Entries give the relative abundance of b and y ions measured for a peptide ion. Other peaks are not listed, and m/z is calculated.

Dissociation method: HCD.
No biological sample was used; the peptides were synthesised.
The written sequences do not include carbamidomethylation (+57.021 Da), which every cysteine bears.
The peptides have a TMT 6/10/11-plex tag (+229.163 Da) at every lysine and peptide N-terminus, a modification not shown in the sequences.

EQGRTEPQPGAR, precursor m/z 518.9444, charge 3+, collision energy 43
175.119 62 "y1"
246.156 2 "y2"
303.178 7 "y3"
313.174 6 "y6(2+)"
350.701 12 "b4(2+)"
359.213 15 "b1"
400.230 55 "y4"
465.746 33 "b6(2+)"
487.271 100 "b2"
514.272 5 "b7(2+)"
528.289 5 "y5"
534.781 3 "y10(2+)"
544.293 11 "b3"
578.301 27 "b8(2+)"
598.810 9 "y11(2+)"
625.342 61 "y6"
626.828 3 "b9(2+)"
655.339 16 "b10(2+)"
690.857 7 "b11(2+)"
754.384 3 "y7"
855.432 8 "y8"

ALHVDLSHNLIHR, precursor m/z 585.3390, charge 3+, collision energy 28
175.119 29 "y1"
276.179 25 "b3(2+)"
301.207 6 "b1"
312.178 17 "y2"
325.713 8 "b4(2+)"
383.226 100 "b5(2+)"
395.228 37 "y6(2+)"
414.291 15 "b2"
425.262 13 "y3"
438.744 29 "y7(2+)"
439.768 21 "b6(2+)"
483.285 19 "b7(2+)"
495.286 55 "y8(2+)"
538.346 18 "y4"
551.350 32 "b3"
551.814 21 "b8(2+)"
552.799 16 "y9(2+)"
602.333 12 "y10(2+)"
608.835 38 "b9(2+)"
652.389 50 "y5"
665.377 20 "b10(2+)"
721.919 20 "b11(2+)"
765.446 34 "b5"
789.448 29 "y6"
790.449 23 "b12(2+)"
876.480 32 "y7"
965.562 11 "b7"
989.564 12 "y8"
1104.591 18 "y9"

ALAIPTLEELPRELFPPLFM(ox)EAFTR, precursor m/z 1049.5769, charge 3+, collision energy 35
175.119 21 "y1"
301.207 42 "b1"
414.291 38 "b2"
485.328 96 "b3"
494.272 21 "y4"
598.413 100 "b4"
767.464 4 "b12(2+)"
796.513 8 "b6"
831.985 4 "b13(2+)"
888.527 8 "b14(2+)"
909.597 4 "b7"
962.061 29 "b15(2+)"
990.524 8 "y16(2+)"
1038.640 8 "b8"
1115.656 8 "b18(2+)"
1167.682 17 "b9"
1224.608 8 "y10"
1275.159 8 "y21(2+)"
1280.766 8 "b10"

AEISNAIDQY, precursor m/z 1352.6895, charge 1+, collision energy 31
301.207 13 "b1"
425.167 1 "y3"
430.250 66 "b2"
543.334 41 "b3"
630.366 32 "b4"
744.409 69 "b5"
815.446 100 "b6"
928.530 46 "b7"
1043.557 89 "b8"
1171.616 22 "b9"

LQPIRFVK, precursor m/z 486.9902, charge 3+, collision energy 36
238.176 1 "y2(2+)"
343.254 31 "b1"
376.276 52 "y1"
389.760 5 "y4(2+)"
419.279 32 "b5(2+)"
446.303 1 "y5(2+)"
471.313 100 "b2"
475.344 30 "y2"
492.813 6 "b6(2+)"
494.829 16 "y6(2+)"
542.347 6 "b7(2+)"
558.858 16 "y7(2+)"
568.366 3 "b3"
622.413 41 "y3"
681.450 9 "b4"
988.651 3 "y6"

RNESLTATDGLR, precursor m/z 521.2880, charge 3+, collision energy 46
175.119 74 "y1"
193.639 14 "b1(2+)"
250.661 11 "b2(2+)"
288.203 3 "y2"
315.182 30 "b3(2+)"
345.224 100 "y3"
358.698 26 "b4(2+)"
386.271 5 "b1"
415.240 11 "b5(2+)"
460.251 12 "y4"
465.764 18 "b6(2+)"
500.314 3 "b2"
501.283 12 "b7(2+)"
551.806 3 "b8(2+)"
561.299 16 "y5"
609.320 8 "b9(2+)"
629.357 7 "b3"
632.336 19 "y6"
637.831 2 "b10(2+)"
716.389 10 "b4"
733.384 19 "y7"
829.473 5 "b5"
846.468 4 "y8"
930.521 4 "b6"
933.500 4 "y9"
1062.543 3 "y10"
1176.585 2 "y11"
1217.632 2 "b9"

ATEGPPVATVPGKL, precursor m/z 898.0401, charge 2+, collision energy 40
301.207 23 "b1"
402.255 19 "b2"
489.360 6 "y2"
531.298 35 "b3"
546.381 5 "y3"
588.319 40 "b4"
604.384 3 "y10(2+)"
643.434 100 "y4"
685.372 13 "b5"
742.502 10 "y5"
782.425 3 "b6"
832.493 1 "b13(2+)"
843.550 6 "y6"
881.493 16 "b7"
914.587 8 "y7"
952.530 17 "b8"
1013.656 1 "y8"
1053.578 15 "b9"
1110.708 4 "y9"
1152.646 7 "b10"
1207.761 3 "y10"
1264.783 2 "y11"

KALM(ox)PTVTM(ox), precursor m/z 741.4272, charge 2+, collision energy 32
166.053 26 "y1"
267.101 61 "y2"
366.169 6 "y3"
459.796 50 "b4(2+)"
508.322 5 "b5(2+)"
558.846 100 "b6(2+)"
564.270 25 "y5"
587.428 17 "b1"
608.380 83 "b7(2+)"
658.465 14 "b2"
658.904 54 "b8(2+)"
771.549 40 "b3"
918.585 51 "b4"
1116.685 16 "b6"
1215.754 17 "b7"
1316.801 3 "b8"

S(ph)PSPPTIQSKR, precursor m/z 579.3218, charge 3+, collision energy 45
175.119 36 "y1"
266.692 2 "y2(2+)"
310.208 3 "y3(2+)"
374.237 3 "y4(2+)"
397.169 23 "b1"
430.779 5 "y5(2+)"
481.303 3 "y6(2+)"
529.830 37 "y7(2+)"
578.356 100 "y8(2+)"
581.253 2 "b3"
619.409 4 "y3"
621.872 17 "y9(2+)"
670.398 22 "y10(2+)"
747.467 7 "y4"
860.552 5 "y5"
961.599 5 "y6"
1058.652 24 "y7"
1155.705 13 "y8"
1242.737 6 "y9"

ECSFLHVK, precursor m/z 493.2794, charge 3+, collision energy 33
306.705 61 "y3(2+)"
359.213 2 "b1"
363.247 6 "y4(2+)"
376.276 77 "y1"
475.344 100 "y2"
502.247 31 "b6(2+)"
519.243 5 "b2"
551.781 4 "b7(2+)"
560.313 3 "y7(2+)"
606.275 32 "b3"
612.403 45 "y3"
725.487 5 "y4"
753.344 56 "b4"
866.428 55 "b5"
1003.487 2 "b6"

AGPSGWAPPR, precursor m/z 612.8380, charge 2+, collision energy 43
175.119 75 "y1"
272.172 27 "y2"
301.207 78 "b1"
358.229 49 "b2"
369.224 100 "y3"
440.262 24 "y4"
455.282 2 "b3"
542.314 20 "b4"
599.335 76 "b5"
626.341 6 "y5"
683.362 10 "y6"
770.394 6 "y7"
785.414 53 "b6"
856.451 35 "b7"
867.447 12 "y8"
924.469 22 "y9"

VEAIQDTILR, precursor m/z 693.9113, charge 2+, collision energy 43
175.119 99 "y1"
288.203 12 "y2"
329.239 39 "b1"
401.287 10 "y3"
458.281 57 "b2"
502.335 100 "y4"
529.318 82 "b3"
617.362 9 "y5"
642.402 55 "b4"
745.420 8 "y6"
770.461 16 "b5"
858.504 6 "y7"
885.488 53 "b6"
929.541 21 "y8"
986.536 16 "b7"
1058.584 21 "y9"
1099.620 3 "b8"

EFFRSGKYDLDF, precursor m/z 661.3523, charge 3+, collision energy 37
166.086 29 "y1"
281.113 21 "y2"
359.213 50 "b1"
405.229 25 "b4(2+)"
506.281 100 "b2"
653.350 46 "b3"
738.888 17 "y10(2+)"
794.930 38 "b9(2+)"
812.422 33 "y11(2+)"
851.472 8 "b10(2+)"
908.985 12 "b11(2+)"
953.504 17 "b6"
1086.567 8 "y7"
1173.599 21 "y8"

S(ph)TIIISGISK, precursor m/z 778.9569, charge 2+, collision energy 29
376.276 44 "y1"
397.169 43 "b1"
463.308 40 "y2"
576.392 9 "y3"
611.300 27 "b3"
633.413 39 "y4"
720.445 100 "y5"
724.384 51 "b4"
833.529 71 "y6"
837.468 35 "b5"
946.613 44 "y7"
1059.698 15 "y8"
1094.606 10 "b8"
1160.745 33 "y9"
1181.638 6 "b9"